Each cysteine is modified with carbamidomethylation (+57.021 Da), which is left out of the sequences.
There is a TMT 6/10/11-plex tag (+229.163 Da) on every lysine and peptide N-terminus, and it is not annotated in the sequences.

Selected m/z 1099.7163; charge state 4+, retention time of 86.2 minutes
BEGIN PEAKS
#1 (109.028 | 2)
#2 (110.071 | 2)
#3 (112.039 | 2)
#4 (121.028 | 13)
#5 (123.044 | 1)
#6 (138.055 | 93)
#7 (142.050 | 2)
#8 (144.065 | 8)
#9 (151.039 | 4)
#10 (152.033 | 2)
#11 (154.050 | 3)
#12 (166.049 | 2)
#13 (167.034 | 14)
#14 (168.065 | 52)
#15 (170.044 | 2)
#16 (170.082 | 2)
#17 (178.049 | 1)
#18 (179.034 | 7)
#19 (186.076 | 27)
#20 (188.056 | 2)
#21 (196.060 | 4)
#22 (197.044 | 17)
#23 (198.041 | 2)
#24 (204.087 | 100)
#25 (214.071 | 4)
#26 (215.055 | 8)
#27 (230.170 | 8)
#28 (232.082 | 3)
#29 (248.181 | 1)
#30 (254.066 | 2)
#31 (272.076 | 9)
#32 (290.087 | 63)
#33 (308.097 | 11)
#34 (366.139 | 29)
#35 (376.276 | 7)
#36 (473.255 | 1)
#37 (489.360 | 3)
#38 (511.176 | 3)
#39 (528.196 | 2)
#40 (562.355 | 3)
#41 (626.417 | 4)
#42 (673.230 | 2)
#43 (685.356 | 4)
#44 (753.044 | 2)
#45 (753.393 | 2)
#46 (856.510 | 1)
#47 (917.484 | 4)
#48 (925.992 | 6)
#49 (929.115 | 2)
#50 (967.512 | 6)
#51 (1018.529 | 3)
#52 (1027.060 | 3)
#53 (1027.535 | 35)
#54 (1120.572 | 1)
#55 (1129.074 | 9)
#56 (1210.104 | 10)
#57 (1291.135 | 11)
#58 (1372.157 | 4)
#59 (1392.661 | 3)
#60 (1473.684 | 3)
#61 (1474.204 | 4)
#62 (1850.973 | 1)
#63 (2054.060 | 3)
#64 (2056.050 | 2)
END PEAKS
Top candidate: NENFN(HexNAc4Hex6Fuc1NeuGc2)FTEHLK (prob. 0.90)
Molecular formula: C174[13C]8H285N25[15N]2O96
Calculated monoisotopic mass: 4394.8458 Da
Explained intensity: 77%
Cleavages seen: 5 of 10
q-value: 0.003
Source protein: Haptoglobin (HP, Q2TBU0)
Residues: 282-292
Organism: Bos taurus
Peak identities:
BEGIN PEAKS
#1 (109.028 | 2) ?
#2 (110.071 | 2) immonium H
#3 (112.039 | 2) ?
#4 (121.028 | 13) ?
#5 (123.044 | 1) ?
#6 (138.055 | 93) ox HexNAc fragment
#7 (142.050 | 2) ?
#8 (144.065 | 8) ox HexNAc fragment
#9 (151.039 | 4) ?
#10 (152.033 | 2) ?
#11 (154.050 | 3) ?
#12 (166.049 | 2) ?
#13 (167.034 | 14) ?
#14 (168.065 | 52) ox HexNAc-2H2O
#15 (170.044 | 2) ?
#16 (170.082 | 2) ?
#17 (178.049 | 1) ?
#18 (179.034 | 7) ?
#19 (186.076 | 27) ox HexNAc-H2O
#20 (188.056 | 2) ?
#21 (196.060 | 4) ?
#22 (197.044 | 17) ?
#23 (198.041 | 2) ?
#24 (204.087 | 100) ox HexNAc
#25 (214.071 | 4) ?
#26 (215.055 | 8) ?
#27 (230.170 | 8) intact tag
#28 (232.082 | 3) ?
#29 (248.181 | 1) ?
#30 (254.066 | 2) ?
#31 (272.076 | 9) ?
#32 (290.087 | 63) ox NeuGc-H2O
#33 (308.097 | 11) ox NeuGc
#34 (366.139 | 29) ox HexHexNAc
#35 (376.276 | 7) y1
#36 (473.255 | 1) b2
#37 (489.360 | 3) y2
#38 (511.176 | 3) ?
#39 (528.196 | 2) ox Hex2HexNAc
#40 (562.355 | 3) ?
#41 (626.417 | 4) y3
#42 (673.230 | 2) ?
#43 (685.356 | 4) Y1^3+
#44 (753.044 | 2) Y2^3+
#45 (753.393 | 2) ?
#46 (856.510 | 1) y5
#47 (917.484 | 4) ?
#48 (925.992 | 6) Y0^2+
#49 (929.115 | 2) ?
#50 (967.512 | 6) ?
#51 (1018.529 | 3) ?
#52 (1027.060 | 3) ?
#53 (1027.535 | 35) Y1^2+
#54 (1120.572 | 1) ?
#55 (1129.074 | 9) Y2^2+
#56 (1210.104 | 10) Y3^2+
#57 (1291.135 | 11) Y4^2+
#58 (1372.157 | 4) Y5^2+
#59 (1392.661 | 3) ?
#60 (1473.684 | 3) ?
#61 (1474.204 | 4) ?
#62 (1850.973 | 1) Y0
#63 (2054.060 | 3) Y1
#64 (2056.050 | 2) ?
END PEAKS

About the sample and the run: Species: Bos taurus. Conditions of this sample: material: serum; time: 12-24 h after calving; mixed groups: retained placenta and physiologic puerperium samples plus pooled internal standard. Proteins were cut into peptides with trypsin. The instrument was Q Exactive.